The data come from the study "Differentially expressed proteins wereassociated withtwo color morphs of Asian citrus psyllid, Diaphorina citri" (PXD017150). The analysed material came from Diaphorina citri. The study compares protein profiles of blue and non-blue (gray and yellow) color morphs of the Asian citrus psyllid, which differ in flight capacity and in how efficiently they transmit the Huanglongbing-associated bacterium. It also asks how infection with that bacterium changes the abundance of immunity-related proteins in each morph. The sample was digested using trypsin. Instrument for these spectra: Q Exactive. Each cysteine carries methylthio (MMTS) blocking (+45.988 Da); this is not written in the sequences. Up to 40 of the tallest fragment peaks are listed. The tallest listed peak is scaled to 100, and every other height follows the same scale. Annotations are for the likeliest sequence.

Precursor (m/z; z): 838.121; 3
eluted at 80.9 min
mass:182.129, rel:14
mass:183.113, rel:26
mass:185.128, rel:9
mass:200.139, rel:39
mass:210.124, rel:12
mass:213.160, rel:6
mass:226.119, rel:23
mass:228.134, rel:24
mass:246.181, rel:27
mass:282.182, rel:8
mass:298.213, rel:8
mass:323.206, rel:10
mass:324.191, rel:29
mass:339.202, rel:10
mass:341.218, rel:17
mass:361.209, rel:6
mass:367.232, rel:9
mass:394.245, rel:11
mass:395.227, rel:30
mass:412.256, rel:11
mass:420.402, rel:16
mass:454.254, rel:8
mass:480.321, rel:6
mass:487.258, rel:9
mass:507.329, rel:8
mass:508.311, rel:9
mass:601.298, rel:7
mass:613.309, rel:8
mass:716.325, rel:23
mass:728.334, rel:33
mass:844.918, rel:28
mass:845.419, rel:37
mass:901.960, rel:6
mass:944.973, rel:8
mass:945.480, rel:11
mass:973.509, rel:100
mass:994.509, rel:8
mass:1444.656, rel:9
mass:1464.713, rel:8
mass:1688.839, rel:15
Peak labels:
* 246.181 = y2
* 361.209 = y3
* 973.509 = y8
* 487.258 = y8++
* 1688.839 = y14
* 844.918 = y14++
* 944.973 = y16++
* 994.509 = y17++
* 228.134 = b2
* 341.218 = b3
* 412.256 = b4
* 210.124 = b2-H2O
* 323.206 = b3-H2O
* 324.191 = b3-NH3
* 394.245 = b4-H2O
* 395.227 = b4-NH3
* 507.329 = b5-H2O
* 508.311 = b5-NH3
* 200.139 = a2
* 185.128 = int(LA)
* 213.160 = int(VL)
* 226.119 = int(PQ)
* 298.213 = int(LAL)
* 339.202 = int(LPQ)
* 601.298 = int(PQLFD)
* 613.309 = int(PRFPD)
* 716.325 = int(PQLFDD)
* 728.334 = int(PRFPDD)
* 845.419 = y14++ M+1
* 945.480 = y16++ M+1
Plausible peptides:
- QVLALVSLPQLFDDPRFPDDVK | probable, 90%
Chemical formula: C116H182N28O34 | Bond coverage: 9 of 21 | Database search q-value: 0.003 | Protein match: alanine transaminase (LOC103513332, A0A3Q0J6M8) | Location: 99-120 | Measured neutral mass: 2511.341 Da | Stretches of unproven order: Q1-V2, S7-L8, P9-D14, P15-D19, V21-K22